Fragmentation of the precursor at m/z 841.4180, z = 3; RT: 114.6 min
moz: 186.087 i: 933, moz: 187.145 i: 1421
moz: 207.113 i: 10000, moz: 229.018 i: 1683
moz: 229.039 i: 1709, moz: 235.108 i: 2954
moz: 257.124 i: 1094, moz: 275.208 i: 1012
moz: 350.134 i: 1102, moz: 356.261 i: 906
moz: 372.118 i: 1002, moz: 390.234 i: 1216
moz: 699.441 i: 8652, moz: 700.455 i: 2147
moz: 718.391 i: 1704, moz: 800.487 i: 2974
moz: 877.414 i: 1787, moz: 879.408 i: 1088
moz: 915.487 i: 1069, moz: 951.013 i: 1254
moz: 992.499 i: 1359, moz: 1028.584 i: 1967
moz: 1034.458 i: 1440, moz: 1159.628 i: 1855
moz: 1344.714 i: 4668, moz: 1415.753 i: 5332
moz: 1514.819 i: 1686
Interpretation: YADNSAADSLVAGQMDLTPLVDKK [confident, 99%]
Elemental formula: C108H176N28O39S
Calculated mass: 2521.2370 Da
Error: -1.9 ppm
Protein's organism: Caenorhabditis elegans
Observed mass: 2521.232 Da
Fragment assignments:
mz,ion
275.208,y2
390.234,y3
699.441,y6
800.487,y7
1159.628,y10
1344.714,y12
1415.753,y13
1514.819,y14
915.487,y17²⁺
951.013,y18²⁺
235.108,b2
350.134,b3
207.113,a2
186.087,GQ internal
257.124,AGQ internal

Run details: The sample was obtained from Caenorhabditis elegans. Sample details: material: whole animals, neuronal proteins labelled by TurboID; genotype: pan-neuronal pkc-1(A160E) gain of function; pan-neuronal TurboID; time: young adult; extract: streptavidin-enriched proteins, total peptides. Enzymatic digestion was performed using trypsin. Spectra from Q Exactive HF, fragmentation method HCD.